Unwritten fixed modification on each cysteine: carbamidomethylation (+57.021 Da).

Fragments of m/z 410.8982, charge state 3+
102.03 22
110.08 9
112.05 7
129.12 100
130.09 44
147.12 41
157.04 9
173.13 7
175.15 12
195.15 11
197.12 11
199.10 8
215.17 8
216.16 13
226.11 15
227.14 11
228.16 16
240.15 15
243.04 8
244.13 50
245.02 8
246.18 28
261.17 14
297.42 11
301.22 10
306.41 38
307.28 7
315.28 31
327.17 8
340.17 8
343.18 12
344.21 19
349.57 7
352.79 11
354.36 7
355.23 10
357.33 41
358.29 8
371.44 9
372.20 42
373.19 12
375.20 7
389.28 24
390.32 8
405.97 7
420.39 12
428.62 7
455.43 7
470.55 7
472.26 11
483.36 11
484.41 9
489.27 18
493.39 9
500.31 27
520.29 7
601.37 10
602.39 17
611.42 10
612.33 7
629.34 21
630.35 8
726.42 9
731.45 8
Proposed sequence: RSQKEINEVK
Posterior probability: 0.99
Elemental formula: C51H91N17O18 | Theoretical neutral mass: 1229.6728 Da | Cleavages seen: 8 of 9 | Protein match: Cytoskeleton-associated protein 4 (Ckap4, Q8BMK4) | Protein positions: 240-249 | Observed mass: 1229.673 Da | Stretches of unproven order: R1-S2
Ions assigned: 129.12 [a1+ or y1-H2O+], 244.13 [b2+], 372.20 [b3+], 147.12 [y1+], 306.41 [b5-H2O++], 315.28 [b5++], 246.18 [y2+], 500.31 [b4+], 629.34 [b5+], 344.21 [a3+], 489.27 [y4+], 602.39 [y5+], 228.16 [y2-H2O+], 226.11 [b2-H2O+], 216.16 [a2+], 373.19 [b3+ M+1], 472.26 [y4-NH3+ or a4+], 493.39 [b8++], 731.45 [y6+], 630.35 [b5+ M+1], 375.20 [y3+]

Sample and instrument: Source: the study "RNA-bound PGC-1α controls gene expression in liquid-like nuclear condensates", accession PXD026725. The specimen is from Mus musculus. Protease: trypsin. The fragment scans are low resolution (about ±0.5 m/z).